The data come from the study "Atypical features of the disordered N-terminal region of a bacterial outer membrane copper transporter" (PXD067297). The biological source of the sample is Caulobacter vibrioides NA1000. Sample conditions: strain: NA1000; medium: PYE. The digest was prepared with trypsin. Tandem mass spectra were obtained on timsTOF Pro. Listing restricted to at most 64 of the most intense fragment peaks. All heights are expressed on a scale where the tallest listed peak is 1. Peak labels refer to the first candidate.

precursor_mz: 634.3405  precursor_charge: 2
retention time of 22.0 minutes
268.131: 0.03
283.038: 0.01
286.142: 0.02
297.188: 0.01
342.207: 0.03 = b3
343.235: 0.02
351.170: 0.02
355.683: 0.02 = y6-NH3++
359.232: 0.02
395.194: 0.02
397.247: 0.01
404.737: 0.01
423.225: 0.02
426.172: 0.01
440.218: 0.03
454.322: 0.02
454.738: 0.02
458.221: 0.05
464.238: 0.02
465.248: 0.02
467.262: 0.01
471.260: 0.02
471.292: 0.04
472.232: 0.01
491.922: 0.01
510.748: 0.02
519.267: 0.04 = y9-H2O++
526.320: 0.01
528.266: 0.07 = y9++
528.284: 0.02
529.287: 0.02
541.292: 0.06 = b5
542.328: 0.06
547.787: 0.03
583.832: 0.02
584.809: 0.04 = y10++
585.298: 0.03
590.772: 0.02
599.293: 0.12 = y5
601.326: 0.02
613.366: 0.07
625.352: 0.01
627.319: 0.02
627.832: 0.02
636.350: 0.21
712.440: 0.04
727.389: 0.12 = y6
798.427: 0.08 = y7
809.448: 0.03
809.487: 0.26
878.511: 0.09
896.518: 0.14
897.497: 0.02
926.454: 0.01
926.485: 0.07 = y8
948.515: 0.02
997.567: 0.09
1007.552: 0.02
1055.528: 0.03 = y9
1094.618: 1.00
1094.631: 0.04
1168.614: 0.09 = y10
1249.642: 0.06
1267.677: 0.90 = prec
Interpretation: VLEQAKGFYGR [firm, 99%]
Modified residues: none
Elemental formula: C58H90N16O16
Monoisotopic mass: 1266.6721 Da
Precursor mass error: -4.4 ppm
Share of listed intensity explained: 37%
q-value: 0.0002
From protein: Large ribosomal subunit protein bL20 (rplT, B8H308)
Measured neutral mass: 1266.666 Da
Residues whose order the peaks leave open: G7-R11